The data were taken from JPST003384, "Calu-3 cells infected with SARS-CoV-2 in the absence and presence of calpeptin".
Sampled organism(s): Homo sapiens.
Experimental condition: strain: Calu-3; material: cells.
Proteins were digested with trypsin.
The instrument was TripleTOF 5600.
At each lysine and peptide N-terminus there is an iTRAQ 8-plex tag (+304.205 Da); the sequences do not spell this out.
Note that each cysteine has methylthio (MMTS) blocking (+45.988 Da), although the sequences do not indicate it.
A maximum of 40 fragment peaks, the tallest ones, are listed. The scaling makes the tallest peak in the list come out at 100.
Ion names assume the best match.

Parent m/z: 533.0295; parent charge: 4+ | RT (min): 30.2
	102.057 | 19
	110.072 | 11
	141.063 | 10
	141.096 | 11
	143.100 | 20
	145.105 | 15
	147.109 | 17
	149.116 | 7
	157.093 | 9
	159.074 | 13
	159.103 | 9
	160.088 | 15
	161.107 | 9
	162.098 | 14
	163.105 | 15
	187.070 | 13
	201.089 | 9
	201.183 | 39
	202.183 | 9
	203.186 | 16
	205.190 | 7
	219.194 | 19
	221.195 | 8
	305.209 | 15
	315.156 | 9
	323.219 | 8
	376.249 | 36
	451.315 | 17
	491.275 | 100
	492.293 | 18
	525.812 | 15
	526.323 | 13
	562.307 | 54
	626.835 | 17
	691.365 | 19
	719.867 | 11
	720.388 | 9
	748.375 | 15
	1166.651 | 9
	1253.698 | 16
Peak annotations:
mz,ion
159.074,int DA-28
187.070,int DA
305.209,tag ion
376.249,b1
451.315,y1
491.275,b2
525.812,y6(2+)
562.307,b3
626.835,y8(2+)
691.365,b4
719.867,y10(2+)
748.375,b5
Suggested sequence: ADAEGESDLENSRK (high, 99%)
Molecular formula: C73[13C]14H145N25[15N]2O34 | Share of listed intensity explained: 47% | Source protein: Talin-1 (TLN1, Q9Y490) | Protein's organism: Homo sapiens | Neutral mass: 2128.089 Da | Residues the ladder does not order: S7-D8, L9-R13